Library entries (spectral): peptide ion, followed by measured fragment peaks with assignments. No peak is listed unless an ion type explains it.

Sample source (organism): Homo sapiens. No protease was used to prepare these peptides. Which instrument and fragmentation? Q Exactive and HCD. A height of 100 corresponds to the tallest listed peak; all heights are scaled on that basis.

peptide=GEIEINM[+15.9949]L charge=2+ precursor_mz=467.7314
[84.045,5%] Imm-E-H2O
[86.097,100%] Imm-L/I
[102.055,7%] Imm-E
[132.102,22%] y1
[159.076,25%] a2
[187.071,31%] b2
[215.139,7%] y2-CH4SO
[243.132,9%] int(EI)
[262.086,9%] int(NM[+15.9949])
[272.161,3%] a3
[279.137,9%] y2
[300.155,7%] b3
[329.182,4%] y3-CH4SO
[339.166,3%] int(EIN-H2O)
[357.177,2%] int(EIN)
[375.170,4%] y3-H2O
[393.180,10%] y3
[429.199,6%] b4
[442.268,3%] y4-CH4SO
[504.212,3%] int(EINM[+15.9949])
[506.265,2%] y4
[571.308,5%] y5-CH4SO
[617.295,5%] y5-H2O
[656.323,2%] b6
[684.392,3%] y6-CH4SO
P(correct): 0.99

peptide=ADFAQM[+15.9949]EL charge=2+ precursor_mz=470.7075
[84.045,11%] Imm-E-H2O
[86.097,100%] Imm-L/I
[101.071,6%] Imm-Q
[102.055,16%] Imm-E
[120.081,38%] Imm-F
[132.102,46%] y1
[159.076,17%] a2
[187.071,22%] b2
[243.133,14%] y2-H2O
[334.139,9%] b3
[408.180,7%] y3
[494.205,3%] int(FAQM[+15.9949])
[518.228,4%] y4-H2O
[533.234,3%] b5
P(correct): 0.90

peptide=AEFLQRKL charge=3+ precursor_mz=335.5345
[84.045,12%] Imm-E-H2O
[84.081,25%] Imm-K-NH3
[86.097,100%] Imm-L/I
[102.055,36%] Imm-E
[120.081,67%] Imm-F
[132.102,12%] y1
[173.092,64%] a2
[201.087,22%] b2
[272.681,7%] y4^2+
[329.223,22%] y5^2+
[402.759,49%] y6^2+
[413.263,11%] int(QRK)
[416.300,10%] y3
[458.274,31%] y7-H2O^2+
[467.279,14%] y7^2+
[526.347,8%] y4-H2O
[527.333,9%] y4-NH3
[544.357,64%] y4
[657.440,34%] y5
P(correct): 0.99

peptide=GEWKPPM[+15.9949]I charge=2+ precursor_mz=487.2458
[70.066,28%] Imm-P
[84.045,12%] Imm-E-H2O
[84.081,17%] Imm-K-NH3
[86.097,100%] Imm-L/I
[102.055,21%] Imm-E
[132.102,44%] y1
[159.076,68%] a2
[159.091,46%] Imm-W
[187.071,45%] b2
[342.147,6%] int(PPM[+15.9949])
[348.180,5%] b6^2+
[376.189,7%] y3
[385.700,12%] y6-NH3^2+
[394.213,5%] y6^2+
[409.244,23%] y4-CH4SO
[455.245,10%] prec-CH4SO^2+
[470.241,5%] int(KPPM[+15.9949])
[473.243,83%] y4
[537.339,5%] y5-CH4SO
[601.337,27%] y5
[787.418,23%] y6
P(correct): 0.99